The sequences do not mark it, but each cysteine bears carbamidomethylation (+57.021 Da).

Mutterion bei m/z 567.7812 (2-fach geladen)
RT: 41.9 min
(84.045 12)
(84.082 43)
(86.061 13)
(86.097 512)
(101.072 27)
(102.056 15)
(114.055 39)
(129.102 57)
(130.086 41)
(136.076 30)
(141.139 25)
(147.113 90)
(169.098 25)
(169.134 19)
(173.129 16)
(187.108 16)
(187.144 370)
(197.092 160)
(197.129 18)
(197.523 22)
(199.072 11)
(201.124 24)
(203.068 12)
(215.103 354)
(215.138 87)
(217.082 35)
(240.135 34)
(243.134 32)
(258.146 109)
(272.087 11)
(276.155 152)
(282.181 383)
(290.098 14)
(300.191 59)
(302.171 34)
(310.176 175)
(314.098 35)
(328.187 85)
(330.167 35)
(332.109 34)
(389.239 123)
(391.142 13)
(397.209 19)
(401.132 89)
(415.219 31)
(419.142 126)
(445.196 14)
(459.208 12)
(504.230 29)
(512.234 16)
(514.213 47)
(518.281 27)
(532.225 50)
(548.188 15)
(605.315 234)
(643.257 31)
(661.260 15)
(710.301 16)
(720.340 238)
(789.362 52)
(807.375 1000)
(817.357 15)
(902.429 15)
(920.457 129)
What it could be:
  [Acetyl]-ATLSDSEIEK [99%]
Modifications: acetylation on the N-terminus
Precursor mass error: +2.3 ppm
Intensity explained: 84%
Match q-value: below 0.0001
Source protein: Helicase-like protein (SMACR_05247, A0A8S8ZWK9)
Protein positions: 2-11
Organism: Sordaria macrospora
Observed mass: 1133.548 Da
Ions assigned:
Imm-E-18	84.05
Imm-K-17	84.08
a1	86.06
Imm-L/I	86.10
Imm-E	102.06
b1	114.06
y1-18	129.10
y1-17	130.09
y1	147.11
internal-LS-28	173.13
a2	187.11
internal-TL-28	187.14
b2-18	197.09
internal-TL-18	197.13
internal-SE-18	199.07
internal-LS	201.12
internal-SD	203.07
b2	215.10
internal-TL	215.14
internal-SE	217.08
internal-EI	243.13
y2-18	258.15
internal-SDS-18	272.09
y2	276.16
internal-SDS	290.10
a3	300.19
internal-TLS	302.17
b3-18	310.18
internal-DSE-18	314.10
b3	328.19
internal-SEI	330.17
internal-DSE	332.11
y3	389.24
b4-18	397.21
b4	415.22
internal-SDSE	419.14
internal-DSEI	445.20
internal-SEIE	459.21
b5-18	512.23
y4	518.28
y5	605.32
y6	720.34
y7-18	789.36
y7	807.38
y8	920.46

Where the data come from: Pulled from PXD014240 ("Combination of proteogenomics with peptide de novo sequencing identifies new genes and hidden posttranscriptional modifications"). The sample comes from Sordaria macrospora. Experimental condition: strain: R19027 (wild type); genotype: wild type; genome: PRJNA391581; material: mycelium; time: 7 days; medium: BMM liquid medium; method: trypsin digestion, pH 8. The peptides result from digestion with trypsin.